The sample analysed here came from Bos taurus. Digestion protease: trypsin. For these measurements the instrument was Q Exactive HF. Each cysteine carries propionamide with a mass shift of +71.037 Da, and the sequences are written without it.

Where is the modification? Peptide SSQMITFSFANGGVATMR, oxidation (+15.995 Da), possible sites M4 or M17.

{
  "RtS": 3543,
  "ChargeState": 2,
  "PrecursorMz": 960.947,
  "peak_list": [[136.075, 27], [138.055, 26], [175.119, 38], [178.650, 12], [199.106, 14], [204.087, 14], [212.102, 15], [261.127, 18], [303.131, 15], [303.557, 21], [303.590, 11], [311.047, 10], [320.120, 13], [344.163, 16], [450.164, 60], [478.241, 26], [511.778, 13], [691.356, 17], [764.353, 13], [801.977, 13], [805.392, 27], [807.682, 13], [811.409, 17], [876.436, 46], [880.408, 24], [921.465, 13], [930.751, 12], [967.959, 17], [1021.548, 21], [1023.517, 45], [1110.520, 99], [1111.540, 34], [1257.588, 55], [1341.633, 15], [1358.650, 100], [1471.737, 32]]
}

SSQM(ox)ITFSFANGGVATMR, modified at M4. Judged by b(4) at 450.164, y(11) at 1110.520 and y(13) at 1358.650, the fit is to M4 and not to M17.

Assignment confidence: secure
Assigned peaks: {"y(1)": 175.119, "internal M(ox)I": 261.127, "b(3)": 303.131, "b(4)": 450.164, "y(4)": 478.241, "y(7)": 691.356, "y(8)": 805.392, "y(9)": 876.436, "y(10)": 1023.517, "y(11)": 1110.520, "y(12)": 1257.588, "y(13)-NH3": 1341.633, "y(13)": 1358.650, "y(14)": 1471.737}